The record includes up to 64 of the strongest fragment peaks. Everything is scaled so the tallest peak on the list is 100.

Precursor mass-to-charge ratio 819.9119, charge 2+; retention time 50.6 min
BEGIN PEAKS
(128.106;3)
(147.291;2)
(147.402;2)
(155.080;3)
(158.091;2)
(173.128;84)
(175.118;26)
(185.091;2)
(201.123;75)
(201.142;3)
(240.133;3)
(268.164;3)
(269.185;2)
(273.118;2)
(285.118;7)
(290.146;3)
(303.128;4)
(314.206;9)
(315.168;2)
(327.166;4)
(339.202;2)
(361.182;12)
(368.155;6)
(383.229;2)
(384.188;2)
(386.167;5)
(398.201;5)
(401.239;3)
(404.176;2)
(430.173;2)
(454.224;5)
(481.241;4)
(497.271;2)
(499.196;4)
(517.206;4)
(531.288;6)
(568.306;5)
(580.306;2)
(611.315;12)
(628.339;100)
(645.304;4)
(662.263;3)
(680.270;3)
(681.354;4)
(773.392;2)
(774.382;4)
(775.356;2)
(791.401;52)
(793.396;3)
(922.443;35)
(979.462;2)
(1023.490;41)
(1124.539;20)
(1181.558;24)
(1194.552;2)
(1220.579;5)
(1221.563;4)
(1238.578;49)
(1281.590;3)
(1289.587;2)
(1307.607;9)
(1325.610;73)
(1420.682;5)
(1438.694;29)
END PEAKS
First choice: TVLSGGTTMYPGIADR (prob. 99%)
Modifications: none; Chemical formula: C70H115N19O24S; Theoretical neutral mass: 1637.8083 Da; Explained intensity: 87%; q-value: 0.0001
Ion assignments: 155.080: PG internal, 158.091: y1-NH3, 173.128: a2, 175.118: y1, 201.123: b2, 268.164: PGI internal, 273.118: y2-NH3, 290.146: y2, 303.128: SGGT internal, 314.206: b3, 339.202: PGIA internal, 361.182: y3, 383.229: b4-H2O, 401.239: b4, 497.271: b6-H2O, 531.288: y5, 611.315: y6-NH3, 628.339: y6, 773.392: y7-H2O, 774.382: y7-NH3, 791.401: y7, 922.443: y8, 1023.490: y9, 1124.539: y10, 1181.558: y11, 1220.579: y12-H2O, 1221.563: y12-NH3, 1238.578: y12, 1307.607: y13-H2O, 1325.610: y13, 1420.682: y14-H2O, 1438.694: y14

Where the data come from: Species: Homo sapiens. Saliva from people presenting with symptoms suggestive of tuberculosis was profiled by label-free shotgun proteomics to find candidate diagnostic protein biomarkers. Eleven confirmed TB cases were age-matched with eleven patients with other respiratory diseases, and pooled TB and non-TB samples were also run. The peptides come from proteins digested with trypsin. Acquisition details: instrument Q Exactive, fragmentation HCD.